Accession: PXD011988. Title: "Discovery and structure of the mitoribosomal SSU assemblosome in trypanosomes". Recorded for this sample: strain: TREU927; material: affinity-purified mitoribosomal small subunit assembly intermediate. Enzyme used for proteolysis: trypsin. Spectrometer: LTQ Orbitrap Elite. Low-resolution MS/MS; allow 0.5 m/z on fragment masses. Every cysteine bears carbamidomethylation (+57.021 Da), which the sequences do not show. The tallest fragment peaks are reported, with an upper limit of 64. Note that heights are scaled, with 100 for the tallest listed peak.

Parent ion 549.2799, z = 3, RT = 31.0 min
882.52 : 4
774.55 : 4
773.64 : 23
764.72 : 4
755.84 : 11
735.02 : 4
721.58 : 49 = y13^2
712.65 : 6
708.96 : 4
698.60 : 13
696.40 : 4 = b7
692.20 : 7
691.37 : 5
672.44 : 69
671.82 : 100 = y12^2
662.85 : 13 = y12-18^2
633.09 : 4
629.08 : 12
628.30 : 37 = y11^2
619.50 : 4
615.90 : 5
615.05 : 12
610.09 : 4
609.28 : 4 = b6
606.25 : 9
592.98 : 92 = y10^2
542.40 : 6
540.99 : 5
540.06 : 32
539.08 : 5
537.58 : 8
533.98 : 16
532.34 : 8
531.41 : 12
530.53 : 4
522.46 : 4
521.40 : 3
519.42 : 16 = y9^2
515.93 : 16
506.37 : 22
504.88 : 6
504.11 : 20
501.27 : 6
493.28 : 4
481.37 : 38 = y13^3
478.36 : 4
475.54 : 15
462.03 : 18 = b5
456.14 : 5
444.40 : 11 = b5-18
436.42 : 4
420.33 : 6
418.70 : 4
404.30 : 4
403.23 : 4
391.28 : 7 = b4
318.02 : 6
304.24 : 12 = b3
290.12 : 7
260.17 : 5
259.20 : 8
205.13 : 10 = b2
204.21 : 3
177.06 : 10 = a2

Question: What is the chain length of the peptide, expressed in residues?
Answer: Number of residues: 15.

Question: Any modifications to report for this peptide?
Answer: No, nothing to report.

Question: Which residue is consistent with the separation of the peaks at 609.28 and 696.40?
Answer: The distance between the peaks is 87.12, which fits the residue mass of serine (S), 87.03.

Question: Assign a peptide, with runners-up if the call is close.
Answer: GFVSAFSPALHGYHR (confident)

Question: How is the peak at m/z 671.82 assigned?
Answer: m/z 671.82, ion y12^2, the last 12 residues (SAFSPALHGYHR), charge 2+.

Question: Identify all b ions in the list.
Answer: b2, b3, b4, b5, b6 and b7.

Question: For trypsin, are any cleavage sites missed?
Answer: None.

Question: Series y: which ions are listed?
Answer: y9, y10, y11, y12 and y13.